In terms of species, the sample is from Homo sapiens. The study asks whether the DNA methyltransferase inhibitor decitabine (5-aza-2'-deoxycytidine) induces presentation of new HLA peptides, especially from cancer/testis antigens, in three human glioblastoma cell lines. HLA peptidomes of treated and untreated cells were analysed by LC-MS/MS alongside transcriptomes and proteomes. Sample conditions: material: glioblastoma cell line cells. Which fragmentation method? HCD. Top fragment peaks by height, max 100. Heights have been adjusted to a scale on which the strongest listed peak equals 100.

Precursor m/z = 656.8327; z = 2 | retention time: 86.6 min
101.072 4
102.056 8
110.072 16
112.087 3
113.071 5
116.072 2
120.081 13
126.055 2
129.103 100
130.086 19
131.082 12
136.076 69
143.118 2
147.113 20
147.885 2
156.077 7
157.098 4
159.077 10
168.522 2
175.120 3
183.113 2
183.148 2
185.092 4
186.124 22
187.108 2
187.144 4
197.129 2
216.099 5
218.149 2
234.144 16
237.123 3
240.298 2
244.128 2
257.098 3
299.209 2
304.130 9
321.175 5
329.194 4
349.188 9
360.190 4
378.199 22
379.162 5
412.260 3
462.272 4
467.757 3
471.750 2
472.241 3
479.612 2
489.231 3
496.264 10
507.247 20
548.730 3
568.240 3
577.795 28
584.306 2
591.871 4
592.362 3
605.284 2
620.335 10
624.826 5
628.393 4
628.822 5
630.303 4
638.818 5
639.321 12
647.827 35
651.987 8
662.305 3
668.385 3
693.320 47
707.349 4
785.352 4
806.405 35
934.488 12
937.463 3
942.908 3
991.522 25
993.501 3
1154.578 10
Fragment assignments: 147.113: y1, 234.144: y2, 321.175: y3, 378.199: y4, 693.320: y6, 934.488: y8, 467.757: y8++, 991.522: y9, 496.264: y9++, 1154.578: y10, 577.795: y10++, 159.077: b2, 379.162: b4, 620.335: b6, 129.103: y1-H2O, 130.086: y1-NH3, 360.190: y4-H2O, 489.231: y5-H2O, 304.130: b3-H2O, 131.082: a2, 647.827: precursor-H2O++, 186.124: int. GK, 299.209: int. GKI, 349.188: int. YGK, 462.272: int. YGKI, 102.056: Imm-E, 136.076: Imm-Y
Candidates:
1) GTYGKIWEGSSK (prob. 99%)
Modified residues: none
Formula: C59H89N15O19
Intensity explained: 68%
Protein: Protein kinase C delta type (PRKCD, Q05655)
Taxon: Homo sapiens
Neutral mass: 1311.651 Da